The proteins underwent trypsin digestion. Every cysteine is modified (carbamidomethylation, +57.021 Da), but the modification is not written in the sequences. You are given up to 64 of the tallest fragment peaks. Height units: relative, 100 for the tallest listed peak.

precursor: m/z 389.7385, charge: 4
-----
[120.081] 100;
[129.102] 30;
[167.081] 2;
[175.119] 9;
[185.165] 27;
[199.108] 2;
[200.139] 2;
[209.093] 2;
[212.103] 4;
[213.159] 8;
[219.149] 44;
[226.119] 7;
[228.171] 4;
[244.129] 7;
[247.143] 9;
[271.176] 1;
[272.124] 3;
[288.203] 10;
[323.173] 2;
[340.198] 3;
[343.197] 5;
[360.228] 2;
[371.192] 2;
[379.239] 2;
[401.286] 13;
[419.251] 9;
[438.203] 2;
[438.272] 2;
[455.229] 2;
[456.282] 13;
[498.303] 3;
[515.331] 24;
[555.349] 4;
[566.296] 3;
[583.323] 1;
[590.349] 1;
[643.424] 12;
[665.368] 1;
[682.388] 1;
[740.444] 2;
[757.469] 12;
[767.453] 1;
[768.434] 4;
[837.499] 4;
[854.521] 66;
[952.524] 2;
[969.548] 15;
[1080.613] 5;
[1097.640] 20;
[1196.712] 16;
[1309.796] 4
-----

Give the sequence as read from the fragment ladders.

Precursor m/z = 389.7385, charge = 4+, neutral mass = 1554.925 Da.

y ions, from the C-terminus, starting at water plus a proton (19.018):
y1 175.119: +156.101 = R
y2 288.203: +113.084 = L/I
y3 401.286: +113.083 = L/I
y4 515.331: +114.045 = N
y5 643.424: +128.093 = K
y6 757.469: +114.045 = N
y7 854.521: +97.052 = P
y8 969.548: +115.027 = D
y9 1097.640: +128.092 = K
y10 1196.712: +99.072 = V
y11 1309.796: +113.084 = L/I
Last y ion to MH+: 246.14 = possibly F + V

In the b series, reading runs from the N-terminus and begins at a proton (1.007):
b2 247.143: +246.136 = possibly F + V
b3 360.228: +113.085 = L/I

What the steps support is <gap 246.136>LVKDPNKNLLR; they leave the rest open. Mass does not tell L from I, so L stands for either.

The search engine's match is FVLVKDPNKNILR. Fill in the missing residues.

Gap 246.136 -> FV (246.137)
The peptide's calculated mass is 1554.925 Da.

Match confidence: 0.99
Peak labels:
120.08  Imm-F
175.12  y1
185.17  internal-VL-CO
212.10  internal-PN
213.16  internal-VL
219.15  a2
228.17  internal-VK
244.13  internal-KD
247.14  b2
271.18  y2-NH3
288.20  y2
340.20  internal-PNK
343.20  b6-NH3++
360.23  b3
379.24  y6++
401.29  y3
419.25  y7-NH3++
456.28  internal-LVKD
498.30  y4-NH3
515.33  y4
590.35  y10-NH3++
643.42  y5
740.44  y6-NH3
757.47  y6
837.50  y7-NH3
854.52  y7
952.52  y8-NH3
969.55  y8
1080.61  y9-NH3
1097.64  y9
1196.71  y10
1309.80  y11